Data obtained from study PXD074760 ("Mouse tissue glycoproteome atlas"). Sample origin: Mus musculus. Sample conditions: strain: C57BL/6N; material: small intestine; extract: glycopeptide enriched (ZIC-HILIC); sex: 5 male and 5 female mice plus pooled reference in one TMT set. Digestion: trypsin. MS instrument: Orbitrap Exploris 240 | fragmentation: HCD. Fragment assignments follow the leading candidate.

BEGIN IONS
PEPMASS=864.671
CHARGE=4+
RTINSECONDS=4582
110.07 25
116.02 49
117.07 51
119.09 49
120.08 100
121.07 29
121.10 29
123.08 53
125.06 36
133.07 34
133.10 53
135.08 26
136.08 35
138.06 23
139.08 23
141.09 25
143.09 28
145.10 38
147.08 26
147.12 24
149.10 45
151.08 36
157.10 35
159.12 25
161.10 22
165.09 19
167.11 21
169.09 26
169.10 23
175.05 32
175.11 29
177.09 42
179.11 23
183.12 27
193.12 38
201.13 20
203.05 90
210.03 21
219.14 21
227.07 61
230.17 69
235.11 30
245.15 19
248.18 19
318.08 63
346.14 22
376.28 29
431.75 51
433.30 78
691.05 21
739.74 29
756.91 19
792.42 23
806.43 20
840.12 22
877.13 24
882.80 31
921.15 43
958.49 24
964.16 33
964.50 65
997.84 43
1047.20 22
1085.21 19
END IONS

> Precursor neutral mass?
Subtract 1.00728 from the m/z and multiply the result by 4: 3454.655 Da.

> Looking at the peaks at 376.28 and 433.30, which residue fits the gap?
Taking the difference yields 57.02, in agreement with glycine (G), residue mass 57.02.

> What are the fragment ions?
immonium F 120.08, a1 175.05, b1 203.05, tag ion 230.17, b2 318.08, y1 376.28, y6^2 431.75, y2 433.30, y15^3 739.74, y11^2 756.91, y12^2 792.42, y17^3 806.43, y18^3 840.12, y19^3 882.80, y20^3 921.15, y21^3 964.16, y21^3 M+1 964.50, y22^3 997.84, y24^3 1085.21

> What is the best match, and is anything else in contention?
[Acetyl]-C[Carbamidomethyl]DFTEDQTAEFK[TMT6plex]EAFQLFDRTGDGK[TMT6plex]
Estimated probability: 99%

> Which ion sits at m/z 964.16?
The ion y21^3 accounts for m/z 964.16: the last 21 residues (EDQTAEFKEAFQLFDRTGDGK), charge 3+.